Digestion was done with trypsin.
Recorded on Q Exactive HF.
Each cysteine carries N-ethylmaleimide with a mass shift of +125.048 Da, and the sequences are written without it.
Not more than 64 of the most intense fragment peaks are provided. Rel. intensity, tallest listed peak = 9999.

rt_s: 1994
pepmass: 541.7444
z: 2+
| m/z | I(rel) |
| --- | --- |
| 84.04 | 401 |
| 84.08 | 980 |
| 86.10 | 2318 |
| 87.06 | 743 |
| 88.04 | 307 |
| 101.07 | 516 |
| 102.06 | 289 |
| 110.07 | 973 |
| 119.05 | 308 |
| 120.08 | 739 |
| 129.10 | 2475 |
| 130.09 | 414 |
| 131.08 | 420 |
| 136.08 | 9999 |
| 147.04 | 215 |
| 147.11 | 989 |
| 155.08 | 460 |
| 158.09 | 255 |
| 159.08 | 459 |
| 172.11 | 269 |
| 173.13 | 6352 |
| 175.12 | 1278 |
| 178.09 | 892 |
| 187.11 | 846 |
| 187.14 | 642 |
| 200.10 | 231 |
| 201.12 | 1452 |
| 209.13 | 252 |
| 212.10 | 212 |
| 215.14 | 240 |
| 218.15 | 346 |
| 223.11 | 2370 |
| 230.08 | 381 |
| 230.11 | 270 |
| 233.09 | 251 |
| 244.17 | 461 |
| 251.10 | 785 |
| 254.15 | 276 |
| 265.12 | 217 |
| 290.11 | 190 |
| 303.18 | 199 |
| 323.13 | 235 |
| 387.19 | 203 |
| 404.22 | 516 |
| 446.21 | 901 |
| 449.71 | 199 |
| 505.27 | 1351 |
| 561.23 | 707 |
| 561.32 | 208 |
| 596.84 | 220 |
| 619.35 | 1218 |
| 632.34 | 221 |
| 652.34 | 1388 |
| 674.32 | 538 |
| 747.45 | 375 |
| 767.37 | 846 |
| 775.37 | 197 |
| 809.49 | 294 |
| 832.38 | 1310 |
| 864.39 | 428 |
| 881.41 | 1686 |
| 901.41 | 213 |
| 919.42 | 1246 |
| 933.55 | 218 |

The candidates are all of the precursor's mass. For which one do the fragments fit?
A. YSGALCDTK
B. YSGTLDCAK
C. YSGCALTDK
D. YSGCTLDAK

(B)
b and y ions matched in the spectrum: 5 for A, 9 for B, 5 for C and 6 for D.

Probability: 99%
Fragment matches:
147.11 y1
218.15 y2
446.21 y3
561.23 y4
674.32 y5
775.37 y6
832.38 y7
919.42 y8
251.10 b2
129.10 y1-H2O
130.09 y1-NH3
201.12 y2-NH3
901.41 y8-H2O
233.09 b2-H2O
290.11 b3-H2O
223.11 a2
131.08 GT-CO internal
159.08 GT internal
187.14 TL-CO internal
215.14 TL internal
84.08 imm. K-NH3
86.10 imm. L/I
88.04 imm. D
136.08 imm. Y
Probable co-eluting peptide: SLNDFTTQR [z=2] - y1 175.12, y2 303.18, y3 404.22, y4 505.27, y5 652.34, y6 767.37, y7 881.41